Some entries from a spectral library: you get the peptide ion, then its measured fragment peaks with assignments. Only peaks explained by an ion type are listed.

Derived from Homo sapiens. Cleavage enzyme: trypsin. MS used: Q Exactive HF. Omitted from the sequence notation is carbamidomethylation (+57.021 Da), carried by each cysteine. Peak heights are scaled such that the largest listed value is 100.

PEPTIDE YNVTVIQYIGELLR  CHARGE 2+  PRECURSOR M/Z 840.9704
peak(1104.641, 100) = y9
peak(278.114, 98) = b2
peak(1304.758, 59) = y11
peak(991.557, 59) = y8
peak(136.076, 50) = imm. Y
peak(1203.706, 41) = y10
peak(863.500, 37) = y7
peak(460.218, 30) = b4-H2O
peak(587.353, 25) = y5
peak(700.434, 23) = y6
peak(175.119, 19) = y1
peak(377.182, 18) = b3
peak(1403.832, 13) = y12
peak(261.088, 12) = b2-NH3
peak(297.156, 12) = int. NVT-H2O
peak(401.288, 12) = y3
peak(201.123, 12) = int. VT
peak(559.288, 11) = b5-H2O
peak(478.229, 10) = b4
peak(974.528, 9) = y8-NH3
peak(250.119, 8) = a2
peak(973.542, 8) = y8-H2O
peak(282.181, 7) = int. VTV-H2O
peak(183.113, 7) = int. VT-H2O
peak(405.213, 4) = int. IQY
peak(300.155, 3) = int. IGE
peak(577.298, 3) = b5
peak(214.120, 3) = int. NV
peak(242.150, 3) = int. IQ
peak(288.204, 3) = y2
peak(461.208, 2) = b4-NH3
peak(173.127, 2) = int. VT-CO
peak(530.332, 2) = y4
peak(560.267, 2) = b5-NH3
peak(300.190, 2) = int. VTV
peak(672.371, 2) = b6-H2O
peak(186.124, 2) = int. NV-CO
peak(315.166, 2) = int. NVT
peak(158.093, 2) = y1-NH3
Match probability: 99%